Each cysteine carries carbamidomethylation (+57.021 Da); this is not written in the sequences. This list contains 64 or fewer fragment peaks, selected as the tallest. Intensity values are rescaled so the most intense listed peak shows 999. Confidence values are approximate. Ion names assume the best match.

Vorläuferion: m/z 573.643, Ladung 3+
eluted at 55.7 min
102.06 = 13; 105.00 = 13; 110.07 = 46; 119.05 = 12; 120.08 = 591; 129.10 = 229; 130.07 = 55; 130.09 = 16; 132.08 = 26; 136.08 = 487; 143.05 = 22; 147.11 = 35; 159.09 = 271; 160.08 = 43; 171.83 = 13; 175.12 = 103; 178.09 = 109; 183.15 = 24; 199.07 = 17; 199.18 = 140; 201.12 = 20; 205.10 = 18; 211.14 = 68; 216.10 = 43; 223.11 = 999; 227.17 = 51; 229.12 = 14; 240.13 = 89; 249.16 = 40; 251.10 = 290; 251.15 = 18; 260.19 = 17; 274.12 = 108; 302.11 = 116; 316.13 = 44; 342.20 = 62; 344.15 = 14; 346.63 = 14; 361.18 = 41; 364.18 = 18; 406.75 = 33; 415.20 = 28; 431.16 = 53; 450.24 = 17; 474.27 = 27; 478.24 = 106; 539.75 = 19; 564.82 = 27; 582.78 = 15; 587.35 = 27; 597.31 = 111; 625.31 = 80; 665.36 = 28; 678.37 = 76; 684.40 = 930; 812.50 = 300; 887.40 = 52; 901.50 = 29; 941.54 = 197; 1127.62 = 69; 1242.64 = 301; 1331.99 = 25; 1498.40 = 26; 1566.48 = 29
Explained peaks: 175.12 [y1+], 361.18 [y3+], 474.27 [y4+], 587.35 [y5+], 684.40 [y6+], 812.50 [y7+], 406.75 [y7++], 941.54 [y8+], 1127.62 [y9+], 678.37 [y11++], 251.10 [b2+], 344.15 [y3-NH3+], 223.11 [a2+], 183.15 [internal PL-CO], 199.18 [internal II-CO], 201.12 [internal ID-CO], 211.14 [internal PL], 227.17 [internal II], 229.12 [internal ID], 274.12 [internal DW-CO], 302.11 [internal DW], 316.13 [internal WE], 342.20 [internal IID], 415.20 [internal IDW], 431.16 [internal DWE], 102.06 [Imm-E], 136.08 [Imm-Y], 159.09 [Imm-W]
Rank 1: SYIIDWEKPLIGER
Confidence in the match: 99%
Other contenders: -
Molecular formula: C80H123N19O23 | Theoretical neutral mass: 1717.9039 Da | Share of listed intensity explained: 66% | Bonds covered: 10 of 13 | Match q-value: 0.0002 | Protein match: Aminoglycoside phosphotransferase domain-containing protein (TPE_1761, S5ZVD0) | Position in protein: 379-392 | Order not shown by the fragments: S1-Y2, I4-D5, G12-E13

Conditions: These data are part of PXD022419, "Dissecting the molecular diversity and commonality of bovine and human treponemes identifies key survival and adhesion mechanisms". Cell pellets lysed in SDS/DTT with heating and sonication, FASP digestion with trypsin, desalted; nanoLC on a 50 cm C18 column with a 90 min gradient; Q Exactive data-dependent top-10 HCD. Sample details: organism: Treponema pedis; material: cell pellet. Peptides were generated by digestion with trypsin. The experiment used Q Exactive as its mass spectrometer.